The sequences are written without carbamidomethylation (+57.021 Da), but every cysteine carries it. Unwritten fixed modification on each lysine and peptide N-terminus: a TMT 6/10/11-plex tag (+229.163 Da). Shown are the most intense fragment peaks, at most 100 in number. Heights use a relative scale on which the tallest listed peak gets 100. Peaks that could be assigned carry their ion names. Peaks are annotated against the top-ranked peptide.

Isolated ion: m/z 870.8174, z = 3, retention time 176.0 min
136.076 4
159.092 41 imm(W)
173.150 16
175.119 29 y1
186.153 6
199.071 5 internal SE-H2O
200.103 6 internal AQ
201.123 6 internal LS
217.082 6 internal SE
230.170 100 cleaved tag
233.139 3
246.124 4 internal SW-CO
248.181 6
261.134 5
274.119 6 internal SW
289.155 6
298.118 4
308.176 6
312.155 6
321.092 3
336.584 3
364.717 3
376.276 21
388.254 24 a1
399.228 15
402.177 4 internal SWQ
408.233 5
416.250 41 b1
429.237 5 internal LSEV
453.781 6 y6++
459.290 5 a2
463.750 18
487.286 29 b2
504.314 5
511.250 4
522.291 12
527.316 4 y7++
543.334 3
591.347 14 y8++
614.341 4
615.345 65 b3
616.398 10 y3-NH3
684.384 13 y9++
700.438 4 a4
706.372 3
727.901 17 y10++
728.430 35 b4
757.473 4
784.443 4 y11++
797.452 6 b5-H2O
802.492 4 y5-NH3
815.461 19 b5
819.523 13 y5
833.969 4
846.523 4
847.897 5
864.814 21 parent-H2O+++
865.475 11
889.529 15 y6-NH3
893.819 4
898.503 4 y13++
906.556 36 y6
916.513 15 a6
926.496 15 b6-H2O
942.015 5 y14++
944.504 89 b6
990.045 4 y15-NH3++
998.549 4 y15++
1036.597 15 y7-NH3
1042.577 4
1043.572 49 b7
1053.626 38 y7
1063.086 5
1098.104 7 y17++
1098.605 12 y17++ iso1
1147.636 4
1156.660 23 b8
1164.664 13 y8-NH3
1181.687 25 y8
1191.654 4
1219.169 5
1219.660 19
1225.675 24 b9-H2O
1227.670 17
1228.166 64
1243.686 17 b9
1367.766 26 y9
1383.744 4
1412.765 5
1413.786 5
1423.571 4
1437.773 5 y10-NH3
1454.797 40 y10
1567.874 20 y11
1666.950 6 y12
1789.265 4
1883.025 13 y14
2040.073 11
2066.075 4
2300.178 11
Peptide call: WAQLSEVLSWQFSSVTKR (99%)
Modifications: only the fixed ones
Formula: C115[13C]8H190N28[15N]2O32
Calculated mass: 2609.4372 Da
Share of listed intensity explained: 74%
Cleavages seen: 14 of 17
Protein's organism: Homo sapiens
Precursor neutral mass: 2609.430 Da
Order not shown by the fragments: S14-K17

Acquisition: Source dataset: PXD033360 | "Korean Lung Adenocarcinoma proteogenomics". Organism: Homo sapiens. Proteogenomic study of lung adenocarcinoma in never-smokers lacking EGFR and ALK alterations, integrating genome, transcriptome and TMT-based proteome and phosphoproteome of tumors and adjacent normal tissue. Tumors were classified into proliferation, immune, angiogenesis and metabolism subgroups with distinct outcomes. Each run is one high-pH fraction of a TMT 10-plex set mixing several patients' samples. Conditions of this sample: material: lung tissue; clinical group: never-smoker lung adenocarcinoma without EGFR or ALK alteration; extract: tryptic peptides, high-pH reversed-phase fraction, global proteome; fraction: 10. Digestion enzyme: trypsin. These are HCD spectra acquired on Q Exactive.